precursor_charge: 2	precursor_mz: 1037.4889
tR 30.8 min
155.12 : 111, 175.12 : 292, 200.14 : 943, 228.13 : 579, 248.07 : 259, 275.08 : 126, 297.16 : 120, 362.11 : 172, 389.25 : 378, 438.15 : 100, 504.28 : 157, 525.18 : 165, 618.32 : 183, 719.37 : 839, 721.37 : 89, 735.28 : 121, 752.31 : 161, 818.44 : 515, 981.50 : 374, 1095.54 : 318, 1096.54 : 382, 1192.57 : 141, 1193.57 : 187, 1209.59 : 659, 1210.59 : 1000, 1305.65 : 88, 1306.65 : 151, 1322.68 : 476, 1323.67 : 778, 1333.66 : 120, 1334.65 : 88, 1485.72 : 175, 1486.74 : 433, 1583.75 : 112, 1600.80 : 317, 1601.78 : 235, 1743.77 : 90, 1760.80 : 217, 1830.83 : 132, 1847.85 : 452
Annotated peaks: y1 = 175.12, y3 = 389.25, y4 = 504.28, y5 = 618.32, y6 = 719.37, y7 = 818.44, y8 = 981.50, y9 = 1095.54, y10 = 1209.59, y11 = 1322.68, y12 = 1485.72, b2 = 228.13, b6 = 752.31, y10-17 = 1192.57, y11-17 = 1305.65, b3-18 = 297.16, b6-17 = 735.28, a2 = 200.14, internal SC(cam) = 248.07, internal C(cam)N = 275.08, internal SC(cam)N = 362.11, internal C(cam)NY = 438.15, internal SC(cam)NY = 525.18, y9 M+1 = 1096.54, y10-17 M+1 = 1193.57
Interpretation: NISC(cam)NYLNNYVTNDTLR, near certain
Modified residues: carbamidomethylation on C4
Calculated mass: 2072.9586 Da
Precursor neutral mass: 2072.963 Da
Order not shown by the fragments: N1-I2, S3-N5, T15-L16

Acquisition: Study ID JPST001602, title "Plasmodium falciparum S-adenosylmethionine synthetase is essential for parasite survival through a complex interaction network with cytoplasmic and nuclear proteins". For digestion, trypsin was used. Ions fragmented via HCD.